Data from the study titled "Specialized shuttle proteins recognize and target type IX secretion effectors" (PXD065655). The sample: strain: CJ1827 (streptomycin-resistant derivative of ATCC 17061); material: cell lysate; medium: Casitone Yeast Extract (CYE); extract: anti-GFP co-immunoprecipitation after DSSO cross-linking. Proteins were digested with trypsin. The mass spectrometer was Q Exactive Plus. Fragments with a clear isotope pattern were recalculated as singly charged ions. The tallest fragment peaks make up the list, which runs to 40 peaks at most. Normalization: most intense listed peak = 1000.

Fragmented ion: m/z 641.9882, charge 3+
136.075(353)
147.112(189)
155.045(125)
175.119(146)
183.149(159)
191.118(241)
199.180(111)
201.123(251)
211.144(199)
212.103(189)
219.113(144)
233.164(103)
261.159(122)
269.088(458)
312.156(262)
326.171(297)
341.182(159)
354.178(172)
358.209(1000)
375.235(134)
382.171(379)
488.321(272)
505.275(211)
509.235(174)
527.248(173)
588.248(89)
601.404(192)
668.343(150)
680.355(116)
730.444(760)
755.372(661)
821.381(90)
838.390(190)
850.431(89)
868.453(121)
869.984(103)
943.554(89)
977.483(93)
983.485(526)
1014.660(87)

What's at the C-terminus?
Lysine, symbol K.

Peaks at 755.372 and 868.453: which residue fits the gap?
Delta = 113.081; match: leucine or isoleucine (L/I) (residue mass 113.084).

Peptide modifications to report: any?
No, there is none to report.

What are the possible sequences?
FAPLDNSPVDISYFPNK
Conf.: 99%

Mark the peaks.
* 136.075 = imm Y
* 147.112 = y1
* 183.149 = internal PL-CO
* 191.118 = a2
* 201.123 = internal IS
* 211.144 = internal PL
* 212.103 = internal PN
* 219.113 = b2
* 261.159 = y2
* 312.156 = internal PVD
* 326.171 = internal PLD
* 341.182 = y3-NH3
* 358.209 = y3
* 505.275 = y4
* 527.248 = internal PLDNS
* 668.343 = y5
* 755.372 = y6
* 850.431 = y7-H2O
* 868.453 = y7
* 983.485 = y8

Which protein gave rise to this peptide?
DUF2911 domain-containing protein (SAMN05444388_11275, A0A1M5TY20), residues 25 to 41.

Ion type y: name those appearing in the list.
y1, y2, y3, y4, y5, y6, y7 and y8.